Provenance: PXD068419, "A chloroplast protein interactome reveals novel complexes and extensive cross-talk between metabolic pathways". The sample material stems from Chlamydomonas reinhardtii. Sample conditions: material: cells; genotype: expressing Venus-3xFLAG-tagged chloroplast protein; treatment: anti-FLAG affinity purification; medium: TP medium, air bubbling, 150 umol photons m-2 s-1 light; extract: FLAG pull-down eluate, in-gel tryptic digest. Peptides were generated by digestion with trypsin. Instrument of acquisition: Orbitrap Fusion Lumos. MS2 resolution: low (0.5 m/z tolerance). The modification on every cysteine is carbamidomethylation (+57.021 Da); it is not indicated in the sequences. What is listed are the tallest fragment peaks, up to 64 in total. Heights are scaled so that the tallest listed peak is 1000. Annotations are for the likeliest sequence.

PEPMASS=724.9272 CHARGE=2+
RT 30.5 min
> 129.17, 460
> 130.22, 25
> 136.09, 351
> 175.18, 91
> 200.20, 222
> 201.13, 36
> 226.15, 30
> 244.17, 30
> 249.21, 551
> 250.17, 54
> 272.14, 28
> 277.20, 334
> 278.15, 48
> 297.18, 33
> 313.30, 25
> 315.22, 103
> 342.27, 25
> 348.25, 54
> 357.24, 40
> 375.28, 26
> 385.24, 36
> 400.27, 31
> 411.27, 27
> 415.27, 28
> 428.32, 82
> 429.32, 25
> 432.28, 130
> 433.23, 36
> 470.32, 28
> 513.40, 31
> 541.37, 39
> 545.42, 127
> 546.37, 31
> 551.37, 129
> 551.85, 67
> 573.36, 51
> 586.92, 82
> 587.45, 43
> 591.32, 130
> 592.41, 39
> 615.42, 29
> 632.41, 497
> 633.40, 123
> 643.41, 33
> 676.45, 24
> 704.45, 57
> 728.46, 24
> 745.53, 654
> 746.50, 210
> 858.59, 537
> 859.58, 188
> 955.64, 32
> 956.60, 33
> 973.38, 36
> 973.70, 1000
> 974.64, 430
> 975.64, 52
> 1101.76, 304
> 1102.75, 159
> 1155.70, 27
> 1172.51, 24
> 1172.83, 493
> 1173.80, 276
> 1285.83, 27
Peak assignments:
y1: 175.18
a2: 249.21
b2: 277.20
b3: 348.25
y3-H2O: 357.24
y3: 375.28
y4-NH3: 415.27
y4: 432.28
y4 iso1: 433.23
y5: 545.42
y5 iso1: 546.37
y10²⁺: 551.37
b5-H2O: 573.36
y11²⁺: 586.92
b5: 591.32
b5 iso1: 592.41
y6-NH3: 615.42
y6: 632.41
y6 iso1: 633.40
y12²⁺: 643.41
a6: 676.45
b6: 704.45
y7-NH3: 728.46
y7: 745.53
y7 iso1: 746.50
y8: 858.59
y8 iso1: 859.58
y9-H2O: 955.64
y9-NH3: 956.60
y9: 973.70
y9 iso1: 974.64
y10: 1101.76
y10 iso1: 1102.75
y11-NH3: 1155.70
y11: 1172.83
y11 iso1: 1173.80
y12: 1285.83
Proposed peptide: YLAKDILSLGSLR
ID confidence: 0.99
Lower-ranked matches: none close
Calculated monoisotopic mass: 1447.8399 Da
Matched intensity: 78%
Bond coverage: 11 of 12
Observed mass: 1447.840 Da
Order not fixed by the main ion series: S11-L12